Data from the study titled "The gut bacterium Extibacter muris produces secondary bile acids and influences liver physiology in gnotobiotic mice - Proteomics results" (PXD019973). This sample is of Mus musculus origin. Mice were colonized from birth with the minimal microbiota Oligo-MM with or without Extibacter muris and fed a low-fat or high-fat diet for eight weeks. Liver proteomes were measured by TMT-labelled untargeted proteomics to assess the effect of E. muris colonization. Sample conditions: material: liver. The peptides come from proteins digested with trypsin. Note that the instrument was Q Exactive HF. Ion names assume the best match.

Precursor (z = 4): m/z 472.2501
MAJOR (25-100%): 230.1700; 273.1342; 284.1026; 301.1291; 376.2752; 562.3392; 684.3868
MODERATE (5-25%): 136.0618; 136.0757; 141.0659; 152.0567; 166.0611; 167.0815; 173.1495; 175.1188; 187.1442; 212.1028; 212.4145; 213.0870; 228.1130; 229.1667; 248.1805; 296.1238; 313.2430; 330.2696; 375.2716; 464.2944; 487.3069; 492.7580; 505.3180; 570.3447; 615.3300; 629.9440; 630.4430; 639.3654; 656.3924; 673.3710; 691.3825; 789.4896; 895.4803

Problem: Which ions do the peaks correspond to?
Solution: y1 (376.2752), y2 (505.3180), y3 (562.3392), y4 (691.3825), b2 (301.1291), b6(2+) (492.7580), y2-H2O (487.3069), y4-H2O (673.3710), a2 (273.1342), int. NP (212.1028), int. PD (213.0870), int. PDK(+229.16) (570.3447), int. PDK(+229.16)N (684.3868), int. PDK(+229.16)NPN (895.4803), Y immonium (136.0757), tag ion (230.1700)

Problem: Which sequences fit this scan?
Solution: {"YHPDK(+229.16)NPNEGEK(+229.16)": 0.99}

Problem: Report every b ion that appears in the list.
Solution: b2 and b6.

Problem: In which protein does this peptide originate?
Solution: DnaJ homolog subfamily A member 1 (Dnaja1, P63037), residues 33 to 44.

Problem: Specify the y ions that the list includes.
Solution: y1, y2, y3 and y4.